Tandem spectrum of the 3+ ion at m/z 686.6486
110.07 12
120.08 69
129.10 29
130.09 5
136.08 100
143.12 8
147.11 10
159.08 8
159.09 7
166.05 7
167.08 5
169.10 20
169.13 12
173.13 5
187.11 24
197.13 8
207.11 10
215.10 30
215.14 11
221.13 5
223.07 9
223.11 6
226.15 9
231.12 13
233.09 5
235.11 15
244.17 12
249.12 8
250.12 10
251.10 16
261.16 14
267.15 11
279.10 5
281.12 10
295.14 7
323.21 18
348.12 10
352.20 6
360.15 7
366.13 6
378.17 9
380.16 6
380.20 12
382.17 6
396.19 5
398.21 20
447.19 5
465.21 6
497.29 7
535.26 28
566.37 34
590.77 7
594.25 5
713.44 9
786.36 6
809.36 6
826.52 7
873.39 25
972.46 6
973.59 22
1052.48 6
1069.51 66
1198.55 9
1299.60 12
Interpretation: VDYSFFTEPVSC[+57.0215]EVHNK
Confidence: 99%
Lower-ranked matches: -
Bond coverage: 12 of 16
Precursor neutral mass: 2056.924 Da
Order not fixed by the main ion series: V1-D2, S4-F6, C12-E13
Peak assignments:
  147.11 y1
  261.16 y2
  398.21 y3
  497.29 y4
  786.36 y6
  873.39 y7
  972.46 y8
  1069.51 y9
  535.26 y9 2+
  1198.55 y10
  1299.60 y11
  215.10 b2
  378.17 b3
  129.10 y1-H2O
  130.09 y1-NH3
  1052.48 y9-NH3
  590.77 y10-H2O 2+
  360.15 b3-H2O
  447.19 b4-H2O
  594.25 b5-H2O
  187.11 a2
  169.13 int(PV-CO)
  197.13 int(PV)
  207.11 int(SF-CO)
  221.13 int(FT-CO)
  223.11 int(YS-CO)
  233.09 int(YS-H2O)
  235.11 int(SF)
  249.12 int(FT)
  251.10 int(YS)
  267.15 int(FF-CO)
  279.10 int(DY)
  295.14 int(FF)
  348.12 int(DYS-H2O)
  366.13 int(DYS)
  382.17 int(SFF)
  396.19 int(FFT)
  110.07 immonium H
  120.08 immonium F
  136.08 immonium Y

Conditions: Taxon: Homo sapiens. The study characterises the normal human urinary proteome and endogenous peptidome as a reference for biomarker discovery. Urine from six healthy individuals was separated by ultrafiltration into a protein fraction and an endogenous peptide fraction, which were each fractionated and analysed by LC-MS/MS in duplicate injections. Experimental condition: material: urine; clinical group: healthy; extract: protein fraction (ultrafiltration retentate, digested); fraction: fraction 6; method: LC-MS/MS, Q Exactive. The fragments were produced by HCD.